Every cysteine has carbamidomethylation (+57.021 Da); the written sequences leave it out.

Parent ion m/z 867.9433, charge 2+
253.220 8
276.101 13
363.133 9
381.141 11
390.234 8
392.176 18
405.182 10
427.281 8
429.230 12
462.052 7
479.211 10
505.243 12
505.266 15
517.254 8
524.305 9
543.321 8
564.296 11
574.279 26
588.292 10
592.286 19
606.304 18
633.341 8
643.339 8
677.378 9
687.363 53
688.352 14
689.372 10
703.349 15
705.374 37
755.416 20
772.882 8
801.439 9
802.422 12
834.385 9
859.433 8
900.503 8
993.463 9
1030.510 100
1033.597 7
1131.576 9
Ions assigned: y2+ (276.101), b3+ (390.234), LYD internal (392.176), YDTV internal (479.211), b4+ (505.266), b5-H2O+ (588.292), b5+ (606.304), a6+ (677.378), b6-H2O+ (687.363), y5+ (703.349), b6+ (705.374), PVMWLK internal (755.416), b7+ (802.422), y6+ (834.385), precursor-NH3++ (859.433), y8+ (1030.510)
Suggested sequence: ILYDTVPVMWLKPC (firm)
Modified residues: only the fixed ones
Formula: C82H127N17O20S2
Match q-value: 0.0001
Observed mass: 1733.872 Da
Residues whose order the peaks leave open: I1-Y3, W10-K12, P13-C14

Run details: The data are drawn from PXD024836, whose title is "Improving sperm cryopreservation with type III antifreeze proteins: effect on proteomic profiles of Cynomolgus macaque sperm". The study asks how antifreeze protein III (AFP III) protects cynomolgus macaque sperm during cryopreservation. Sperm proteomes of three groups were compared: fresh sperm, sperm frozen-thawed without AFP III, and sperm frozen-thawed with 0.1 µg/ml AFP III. Recorded for this sample: organism: Macaca fascicularis; material: sperm. Proteolysis was carried out with trypsin. Spectrometer: timsTOF Pro.